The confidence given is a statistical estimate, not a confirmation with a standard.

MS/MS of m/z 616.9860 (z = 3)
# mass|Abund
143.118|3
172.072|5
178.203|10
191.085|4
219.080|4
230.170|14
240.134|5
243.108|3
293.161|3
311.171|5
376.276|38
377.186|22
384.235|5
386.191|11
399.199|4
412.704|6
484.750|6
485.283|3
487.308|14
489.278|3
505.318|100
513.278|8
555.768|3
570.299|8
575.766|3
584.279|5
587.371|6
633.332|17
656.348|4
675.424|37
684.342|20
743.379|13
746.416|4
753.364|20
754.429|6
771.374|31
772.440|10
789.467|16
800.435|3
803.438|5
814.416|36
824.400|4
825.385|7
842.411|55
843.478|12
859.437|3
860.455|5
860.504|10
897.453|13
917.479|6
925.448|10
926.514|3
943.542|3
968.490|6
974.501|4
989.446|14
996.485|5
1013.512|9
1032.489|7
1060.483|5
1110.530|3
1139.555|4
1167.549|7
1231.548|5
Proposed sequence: RLNEGNSAM(ox)ANGIEK(tmt)
P(correct): 99%
Other possibilities: none in contention
Mods: oxidation on M9 and a TMT 6/10/11-plex tag on K15; Molecular formula: C72[13C]4H130N23[15N]O27S; Precursor error: -0.0 ppm; Explained intensity: 80%; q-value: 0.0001; Protein match: Septin-9 (Septin9, Q80UG5); Location: 562-576; Order taken from the database: R1-N3
Fragment matches: 172.07 internal GN, 191.09 internal AM(ox)-CO, 219.08 internal AM(ox), 230.17 intact tag, 243.11 internal ANG, 376.28 y(1), 377.19 b(7)-H2O^2+, 384.24 b(3), 386.19 b(7)^2+, 412.70 b(8)-H2O^2+, 485.28 a(4), 487.31 y(2)-H2O, 505.32 y(2), 513.28 b(4), 570.30 b(5), 656.35 a(6), 675.42 y(4), 684.34 b(6), 743.38 a(7), 753.36 b(7)-H2O, 771.37 b(7), 772.44 y(5)-NH3, 789.47 y(5), 814.42 a(8), 824.40 b(8)-H2O, 825.39 b(8)-NH3, 842.41 b(8), 843.48 y(6)-NH3, 860.50 y(6), 925.45 b(9)-CH4SO, 943.54 y(7)-CH4SO, 989.45 b(9), 996.49 b(10)-CH4SO, 1032.49 a(10), 1060.48 b(10), 1110.53 b(11)-CH4SO, 1167.55 b(12)-CH4SO, 1231.55 b(12)

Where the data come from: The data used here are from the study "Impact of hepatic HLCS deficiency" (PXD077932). The sample analysed here came from Mus musculus. Cleavage enzyme: trypsin. Acquisition details: instrument Orbitrap Fusion Lumos, fragmentation HCD.